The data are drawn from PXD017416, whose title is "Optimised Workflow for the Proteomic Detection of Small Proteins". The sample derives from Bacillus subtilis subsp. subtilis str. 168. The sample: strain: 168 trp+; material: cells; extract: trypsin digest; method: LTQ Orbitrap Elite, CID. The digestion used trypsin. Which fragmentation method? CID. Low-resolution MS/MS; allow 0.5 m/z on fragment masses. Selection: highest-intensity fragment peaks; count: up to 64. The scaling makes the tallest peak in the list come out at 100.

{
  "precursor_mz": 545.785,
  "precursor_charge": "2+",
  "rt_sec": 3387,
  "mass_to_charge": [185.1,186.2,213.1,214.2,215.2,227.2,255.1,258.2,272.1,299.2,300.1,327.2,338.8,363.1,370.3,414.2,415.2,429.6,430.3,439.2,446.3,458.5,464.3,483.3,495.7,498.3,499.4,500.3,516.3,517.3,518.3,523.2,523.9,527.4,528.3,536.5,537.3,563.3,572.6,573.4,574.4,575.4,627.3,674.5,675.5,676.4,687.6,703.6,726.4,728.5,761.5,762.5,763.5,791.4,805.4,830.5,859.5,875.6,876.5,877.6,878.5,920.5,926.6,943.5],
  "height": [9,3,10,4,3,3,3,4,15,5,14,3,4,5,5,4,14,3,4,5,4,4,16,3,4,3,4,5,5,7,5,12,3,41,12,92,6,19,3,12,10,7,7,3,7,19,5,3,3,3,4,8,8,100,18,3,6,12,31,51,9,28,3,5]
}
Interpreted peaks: 258.2 y2-H2O, 272.1 a2, 300.1 b2, 363.1 y3, 415.2 b3, 446.3 y4-H2O, 464.3 y4, 536.5 precursor-H2O++, 563.3 y5, 627.3 b5, 676.4 y6, 728.5 b6, 791.4 y7, 920.5 y8
ID: [Carbamidomethyl]-IEDIVTSEK (85%)
Formula: C46H79N11O19
Backbone bonds with an ion: 6 of 8
Protein match: Citrate synthase 2 (citZ, P39120)
Location: 293-301
Observed mass: 1089.555 Da
Order taken from the database: S7-K9